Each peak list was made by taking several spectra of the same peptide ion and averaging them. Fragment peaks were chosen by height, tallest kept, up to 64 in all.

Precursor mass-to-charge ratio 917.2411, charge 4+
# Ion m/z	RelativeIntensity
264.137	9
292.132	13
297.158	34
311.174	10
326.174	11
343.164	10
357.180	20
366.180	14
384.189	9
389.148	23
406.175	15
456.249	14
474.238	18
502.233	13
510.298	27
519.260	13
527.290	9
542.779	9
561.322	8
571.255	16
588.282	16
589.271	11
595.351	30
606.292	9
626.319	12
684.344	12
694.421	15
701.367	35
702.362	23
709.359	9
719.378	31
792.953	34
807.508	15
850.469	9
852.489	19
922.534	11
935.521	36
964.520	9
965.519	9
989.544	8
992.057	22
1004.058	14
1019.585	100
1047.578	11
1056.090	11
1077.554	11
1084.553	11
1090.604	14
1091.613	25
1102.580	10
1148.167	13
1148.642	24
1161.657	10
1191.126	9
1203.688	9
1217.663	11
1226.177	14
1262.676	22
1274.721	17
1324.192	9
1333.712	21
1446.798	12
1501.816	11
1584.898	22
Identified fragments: 595.35 [y5]; 694.42 [y6 +V]; 807.51 [y7 +L]; 922.53 [y8 +D]; 1019.59 [y9 +P]; 510.30 [y9(2+)]; 1148.64 [y10 +E]; 1262.68 [y11 +N]; 1333.71 [y12 +A]; 1446.80 [y13 +I]; 1004.06 [y18(2+)]; 1161.66 [y21(2+) +TLT]; 1226.18 [y22(2+) +E]; 292.13 [b2 +QY]; 406.18 [b3 +N]; 519.26 [b4 +I]; 606.29 [b5 +S]; 719.38 [b6 +L]; 1324.19 [b24(2+)]; 1217.66 [y22-NH3(2+)]; 389.15 [b3-NH3]; 502.23 [b4-NH3]; 588.28 [b5-H2O]; 589.27 [b5-NH3]; 701.37 [b6-H2O]; 702.36 [b6-NH3]; 1084.55 [b10-H2O]; 264.14 [a2]; 297.16 [internal PAQ]; 326.17 [internal PDL]; 384.19 [internal PAQS]; 561.32 [internal PHVQV]; 626.32 [internal PAQSLE]
Call: QYNISLPAQSLETLTPHVQVIANEPDLVSFLTK, probability 0.99
PTMs: none; Monoisotopic mass: 3664.9352 Da; Share of listed intensity explained: 58%; Bond coverage: 17 of 32

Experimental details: Taxon: Escherichia coli. Fragmentation was done with HCD.